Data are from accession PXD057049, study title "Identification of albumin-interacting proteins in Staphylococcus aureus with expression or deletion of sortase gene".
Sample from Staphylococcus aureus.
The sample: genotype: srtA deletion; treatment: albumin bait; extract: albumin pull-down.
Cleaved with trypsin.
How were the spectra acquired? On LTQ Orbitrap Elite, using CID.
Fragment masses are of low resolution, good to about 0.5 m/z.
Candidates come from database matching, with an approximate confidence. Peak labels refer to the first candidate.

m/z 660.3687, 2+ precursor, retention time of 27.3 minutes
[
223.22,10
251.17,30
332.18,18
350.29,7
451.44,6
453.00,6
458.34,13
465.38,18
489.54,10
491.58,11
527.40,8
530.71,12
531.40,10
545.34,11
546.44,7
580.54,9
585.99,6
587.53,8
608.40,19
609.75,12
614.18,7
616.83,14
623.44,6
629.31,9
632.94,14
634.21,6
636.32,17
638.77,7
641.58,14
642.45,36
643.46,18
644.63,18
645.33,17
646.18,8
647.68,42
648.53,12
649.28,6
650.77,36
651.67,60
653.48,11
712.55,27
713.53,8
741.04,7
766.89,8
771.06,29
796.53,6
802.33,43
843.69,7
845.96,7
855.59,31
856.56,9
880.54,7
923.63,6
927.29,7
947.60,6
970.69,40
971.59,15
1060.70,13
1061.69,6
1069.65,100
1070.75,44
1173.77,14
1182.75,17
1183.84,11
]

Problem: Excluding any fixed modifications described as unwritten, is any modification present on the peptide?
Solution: Yes, it bears methylation on E5.

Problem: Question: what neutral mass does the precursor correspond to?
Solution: 1318.723 Da, i.e. (m/z − 1.00728) × 2.

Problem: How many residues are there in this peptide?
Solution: It contains 11 residues.

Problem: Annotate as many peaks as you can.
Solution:
- 223.22: a2
- 251.17: b2
- 350.29: b3
- 465.38: b4
- 587.53: b10++
- 608.40: b5
- 651.67: prec-H2O++
- 712.55: y6
- 713.53: y6 13C
- 855.59: y7
- 856.56: y7 13C
- 947.60: b8
- 970.69: y8
- 971.59: y8 13C
- 1060.70: b9
- 1061.69: b9 13C
- 1069.65: y9
- 1070.75: y9 13C
- 1173.77: b10
- 1182.75: y10
- 1183.84: y10 13C

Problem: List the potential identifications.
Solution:
1. HLVDE[Methyl]PQNLIK: 90%

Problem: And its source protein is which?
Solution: Albumin (ALB, P02769, Bos taurus), residues 402 to 412.

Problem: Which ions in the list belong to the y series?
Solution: y6, y7, y8, y9 and y10.